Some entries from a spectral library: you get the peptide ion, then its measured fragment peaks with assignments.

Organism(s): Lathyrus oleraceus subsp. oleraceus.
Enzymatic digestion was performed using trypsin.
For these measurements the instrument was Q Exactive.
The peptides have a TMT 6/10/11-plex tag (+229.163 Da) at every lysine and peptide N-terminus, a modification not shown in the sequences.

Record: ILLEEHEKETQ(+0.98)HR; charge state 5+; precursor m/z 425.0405
230.1702; 100 [cleaved tag] / 343.2542; 73 [b1] / 110.0716; 70 [immonium H]
456.3383; 51 [b2] / 315.2595; 38 [a1] / 175.1190; 36 [y1]
253.2496; 33 / 312.1777; 31 [y2] / 259.2677; 31
255.2578; 30 / 1157.6135; 25 [y7] / 1028.5713; 22 [y6]
376.2755; 20 / 249.0981; 18 [internal EH-H2O] / 586.3391; 15
378.1404; 14 [internal EEH-H2O] / 473.3287; 13 / 221.1035; 12
120.0810; 11 / 245.1813; 11 / 216.1231; 10
569.4232; 10 [b3] / 267.1090; 9 [internal EH] / 487.3083; 9 [internal EK]
1139.6011; 9 [y7-H2O] / 358.2287; 8 / 428.3440; 8 [a2]
572.3524; 8 / 1294.6823; 8 [y8] / 542.2664; 7 [y4]
863.4507; 7 / 237.1682; 7 / 715.3809; 7
247.1970; 6 / 416.2346; 6 / 329.2384; 6
1700.0118; 6 / 442.3234; 6 / 239.1142; 5 [internal EH-CO]
845.4130; 5 / 277.1183; 5 / 215.1390; 5
249.1236; 5 / 315.1774; 5 / 360.1990; 5
698.4664; 5 [b4] / 827.5090; 5 [b5] / 313.2439; 4
136.0757; 4 / 351.3119; 4 / 396.1524; 4 [internal EEH]
671.3127; 4 [y5] / 188.1597; 4 / 342.2702; 4
653.2998; 4 [y5-H2O] / 112.0871; 4 [immonium R-NH3] / 1076.5258; 4
295.1514; 4 [y2-NH3] / 687.3882; 3 / 176.0818; 3
441.2214; 3 [y3] / 368.2024; 3 / 350.1452; 3
116.0708; 3
Conf.: 99%

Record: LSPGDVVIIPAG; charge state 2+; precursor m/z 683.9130
699.3873; 100 [b5] / 798.4562; 71 [b6] / 897.5242; 52 [b7]
244.1292; 36 [y3] / 430.2863; 23 [b2] / 169.0972; 20 [internal PA]
230.1702; 16 [cleaved tag] / 343.2541; 15 [b1] / 141.1022; 13 [internal PA-CO]
259.2667; 10 / 1010.6097; 10 [b8] / 255.2560; 9
869.5300; 9 [a7] / 253.2444; 9 / 120.0807; 6
315.2592; 6 [a1] / 270.1082; 5 [internal PGD] / 402.2915; 4 [a2]
376.2755; 4 / 770.4581; 3 [a6] / 698.3863; 3
136.0757; 3 / 797.4583; 2 / 369.1761; 2 [internal PGDV]
584.3647; 2 [b4] / 896.5234; 2 / 341.1804; 2
577.3560; 2 / 553.2712; 2 / 147.0763; 2 [y2]
780.4510; 2 [b6-H2O] / 412.2757; 2 [b2-H2O] / 357.2128; 2 [y4]
110.0717; 1 / 982.6162; 1 [a8] / 350.1974; 1
175.1189; 1 / 681.3766; 1 [b5-H2O] / 506.3185; 1
429.2827; 1 / 400.2758; 1 / 627.4005; 1
456.2082; 1 / 708.3953; 1 / 879.5156; 1 [b7-H2O]
357.1394; 1 [internal SPGD] / 555.2770; 1
Conf.: 99%

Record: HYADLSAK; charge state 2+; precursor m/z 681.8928
230.1702; 100 [cleaved tag] / 255.2583; 87 / 253.2487; 86
257.2641; 84 / 259.2649; 71 / 1362.7728; 35 [parent]
716.3563; 24 [b4] / 367.2287; 21 [b1] / 376.2755; 15 [y1]
996.5583; 14 [y7] / 343.2544; 14 / 647.4293; 13 [y4]
339.2343; 13 [a1] / 833.4955; 9 [y6] / 1207.6610; 9
315.2591; 9 / 534.3459; 9 [y3] / 173.1496; 7
351.3111; 7 / 188.1597; 7 / 530.2927; 7 [b2]
1204.6407; 6 / 274.1599; 6 / 110.0715; 6 [immonium H]
387.2433; 5 / 345.2458; 5 / 447.3132; 5 [y2]
547.3405; 4 / 442.3232; 4 / 186.1530; 4
341.2313; 4 / 502.2991; 4 [a2] / 601.3289; 4 [b3]
829.4438; 4 [b5] / 174.1254; 4 / 175.1563; 3
976.5247; 3 / 556.3665; 3 / 486.3118; 3
600.3555; 3 / 676.3837; 3 / 359.2489; 3 [y1-NH3]
898.4636; 3 [b6-H2O] / 1133.6129; 3 / 229.1671; 3
762.4565; 3 [y5] / 916.4700; 3 [b6] / 1020.5192; 2
170.1176; 2 / 504.2534; 2 / 247.1970; 2
877.4583; 2 / 386.2601; 2 / 744.4459; 2 [y5-H2O]
1222.6194; 2 / 248.1807; 2 / 763.4085; 2
317.2585; 2 / 992.8569; 2 / 1005.5085; 2
175.1192; 2 / 661.9719; 2 / 659.3868; 2
728.1298; 2
Conf.: 99%

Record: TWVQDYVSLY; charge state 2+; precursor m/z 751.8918
859.4507; 100 [b5] / 136.0757; 51 [immonium Y] / 517.2970; 40 [b2]
616.3654; 40 [b3] / 173.1284; 23 [internal SL-CO] / 253.2470; 19
255.2531; 18 / 331.2176; 18 [b1] / 230.1701; 17 [cleaved tag]
588.3696; 17 [a3] / 744.4229; 15 [b4] / 1022.5146; 13 [b6]
257.2598; 13 / 728.3768; 13 / 841.4572; 12
251.1025; 10 [internal DY-CO] / 120.0809; 9 / 244.0926; 8 [internal QD]
259.2664; 8 / 201.1233; 7 [internal SL] / 489.3025; 7 [a2]
182.0811; 7 [y1] / 994.5179; 6 [a6] / 679.3823; 5
376.2758; 5 / 787.4673; 5 / 227.0661; 4
499.2866; 4 [b2-H2O] / 303.2230; 4 [a1] / 287.1912; 4
1190.6050; 3 [b8-H2O] / 332.1606; 3 / 165.0544; 3
954.5423; 3 / 295.1655; 3 [y2] / 359.2120; 3
633.3922; 3 / 119.0497; 3 / 226.0820; 3
328.1133; 3 / 279.0977; 3 [internal DY] / 173.1494; 3
945.5336; 3 / 259.1223; 2 / 644.3976; 2
373.2080; 2 / 1435.7151; 2 / 858.4489; 2
175.1190; 2 / 313.2078; 2 / 487.3085; 2
490.3224; 2 / 1121.5841; 2 [b7] / 505.7657; 2
757.4784; 2 / 155.0813; 2 / 543.2980; 2
716.4288; 2 [a4] / 614.3327; 2 / 115.0869; 2
600.3289; 2 / 343.1603; 2 [internal VQD] / 235.1441; 2
572.3375; 2
Conf.: 90%
Also possible: TWVQDYVSIY, probability 10%